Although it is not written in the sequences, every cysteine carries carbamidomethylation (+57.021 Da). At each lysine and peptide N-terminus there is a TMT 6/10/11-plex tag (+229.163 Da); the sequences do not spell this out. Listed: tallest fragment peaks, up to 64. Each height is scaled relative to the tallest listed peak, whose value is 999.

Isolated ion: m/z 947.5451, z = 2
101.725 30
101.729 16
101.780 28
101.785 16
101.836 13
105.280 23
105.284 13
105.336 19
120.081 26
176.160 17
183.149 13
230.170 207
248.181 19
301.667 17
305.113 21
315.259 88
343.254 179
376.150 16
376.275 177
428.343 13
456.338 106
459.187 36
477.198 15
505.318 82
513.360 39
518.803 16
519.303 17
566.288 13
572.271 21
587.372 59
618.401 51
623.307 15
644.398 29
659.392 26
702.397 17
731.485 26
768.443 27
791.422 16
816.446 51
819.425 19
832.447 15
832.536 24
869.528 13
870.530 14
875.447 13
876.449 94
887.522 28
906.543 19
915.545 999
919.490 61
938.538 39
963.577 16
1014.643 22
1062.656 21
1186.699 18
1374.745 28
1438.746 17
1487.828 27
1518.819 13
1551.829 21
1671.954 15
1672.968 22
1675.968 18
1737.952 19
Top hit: ILGMGDVM[Oxidation]TLIEK (prob. 65%); or ILGM[Oxidation]GDVMTLIEK (prob. 35%)
Localization is not certain.
Organism: Oceanidesulfovibrio marinus
Neutral mass: 1893.076 Da
Peaks accounted for for the first candidate: 376.275 -> y1 | 505.318 -> y2 | 618.401 -> y3 | 731.485 -> y4 | 832.536 -> y5 | 1438.746 -> y11 | 1551.829 -> y12 | 343.254 -> b1 | 456.338 -> b2 | 513.360 -> b3 | 644.398 -> b4 | 816.446 -> b6 | 1518.819 -> b12 | 1014.643 -> y7-CH4SO | 1374.745 -> y11-CH4SO | 1487.828 -> y12-CH4SO | 315.259 -> a1 | 428.343 -> a2 | 915.545 -> precursor-CH4SO^2 | 938.538 -> precursor-H2O^2 | 230.170 -> whole tag

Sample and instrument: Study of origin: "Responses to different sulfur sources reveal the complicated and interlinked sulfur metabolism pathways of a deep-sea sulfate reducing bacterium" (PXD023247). This one is from Oceanidesulfovibrio marinus. Conditions of this sample: run type: fraction series; strain: CS1; material: cells. Digestion protease: trypsin. Measured on Q Exactive Plus (HCD).